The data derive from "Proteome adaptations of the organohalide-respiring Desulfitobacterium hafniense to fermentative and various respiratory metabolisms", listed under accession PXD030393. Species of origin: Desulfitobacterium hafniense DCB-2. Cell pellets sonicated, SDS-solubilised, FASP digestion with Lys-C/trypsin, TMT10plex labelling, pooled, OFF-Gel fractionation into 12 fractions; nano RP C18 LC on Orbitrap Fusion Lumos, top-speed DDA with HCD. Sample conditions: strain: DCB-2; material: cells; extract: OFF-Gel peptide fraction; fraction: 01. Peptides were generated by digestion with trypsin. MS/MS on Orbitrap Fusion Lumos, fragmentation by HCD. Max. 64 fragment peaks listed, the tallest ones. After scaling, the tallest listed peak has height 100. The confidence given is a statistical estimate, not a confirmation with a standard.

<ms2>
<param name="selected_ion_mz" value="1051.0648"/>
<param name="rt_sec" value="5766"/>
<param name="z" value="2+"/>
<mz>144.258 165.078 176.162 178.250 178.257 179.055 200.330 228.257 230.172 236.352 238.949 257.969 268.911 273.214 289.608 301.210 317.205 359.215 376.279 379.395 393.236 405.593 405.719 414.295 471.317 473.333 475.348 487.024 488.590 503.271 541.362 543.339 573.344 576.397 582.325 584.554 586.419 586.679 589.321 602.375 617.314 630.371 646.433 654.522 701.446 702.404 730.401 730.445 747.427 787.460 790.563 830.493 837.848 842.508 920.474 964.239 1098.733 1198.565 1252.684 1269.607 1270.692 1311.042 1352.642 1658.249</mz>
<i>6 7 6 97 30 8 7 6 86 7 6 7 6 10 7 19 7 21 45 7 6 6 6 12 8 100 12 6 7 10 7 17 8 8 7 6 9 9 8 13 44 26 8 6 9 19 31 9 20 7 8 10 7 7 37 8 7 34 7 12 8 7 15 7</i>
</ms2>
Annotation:
376.28 y_1
473.33 y_2
586.42 y_3
359.22 b_1
503.27 b_3
617.31 b_4
730.40 b_5
920.47 b_6
1198.57 b_8
1269.61 b_9
582.33 y_8-H2O(2+)
1352.64 b_10-CH4SO
589.32 a_4
702.40 a_5
230.17 tag ion
Proposed peptide: [TMT6plex]-EGSNIW[Trp->Kynurenin]YDAM[Oxidation]VIPK[TMT6plex] [90%]
Monoisotopic mass: 2100.0967 Da | Intensity explained: 47% | Cleavages seen: 10 of 13 | From protein: Extracellular solute-binding protein family 1 (Dhaf_2583, B8FVA1) | Protein positions: 252-265 | Species: Desulfitobacterium hafniense | Neutral mass: 2100.115 Da | Order taken from the database: G2-S3, Y7-D8, M10-V11